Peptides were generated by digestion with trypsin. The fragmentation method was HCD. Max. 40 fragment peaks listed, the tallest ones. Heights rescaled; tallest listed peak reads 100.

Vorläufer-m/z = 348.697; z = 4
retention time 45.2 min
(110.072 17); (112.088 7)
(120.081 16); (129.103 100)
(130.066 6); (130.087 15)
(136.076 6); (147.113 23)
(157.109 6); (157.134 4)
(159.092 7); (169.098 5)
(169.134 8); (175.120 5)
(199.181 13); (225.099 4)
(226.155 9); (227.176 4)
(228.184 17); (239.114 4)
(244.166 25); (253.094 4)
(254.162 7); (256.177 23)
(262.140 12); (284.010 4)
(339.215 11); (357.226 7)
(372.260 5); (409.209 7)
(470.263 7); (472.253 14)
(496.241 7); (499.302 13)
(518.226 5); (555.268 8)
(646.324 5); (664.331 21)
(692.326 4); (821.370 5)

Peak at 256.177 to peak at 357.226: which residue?
Gap: 101.049 | Match: threonine (T) | Residue mass: 101.048

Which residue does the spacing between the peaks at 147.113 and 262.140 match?
Observed 115.027, residue mass 115.027, matched to aspartate (D).

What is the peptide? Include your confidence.
RVTSGVKPASFDK
Assignment confidence: very strong, 99%
Lower-ranked matches: none

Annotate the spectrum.
immonium R-NH3 112.09, immonium F 120.08, y1-H2O 129.10, y1-NH3 130.09, y1 147.11, a2 228.18, b2 256.18, y2 262.14, b3-H2O 339.22, b3 357.23, y3 409.21, y4 496.24, PASFD internal 518.23, y6-H2O 646.32, y6 664.33

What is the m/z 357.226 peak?
The peak at m/z 357.226 comes from b3, that is, the first 3 residues (RVT), charge 1+.

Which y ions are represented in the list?
y1, y2, y3, y4 and y6.

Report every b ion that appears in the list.
b2 and b3.

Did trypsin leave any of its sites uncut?
1 (after R1).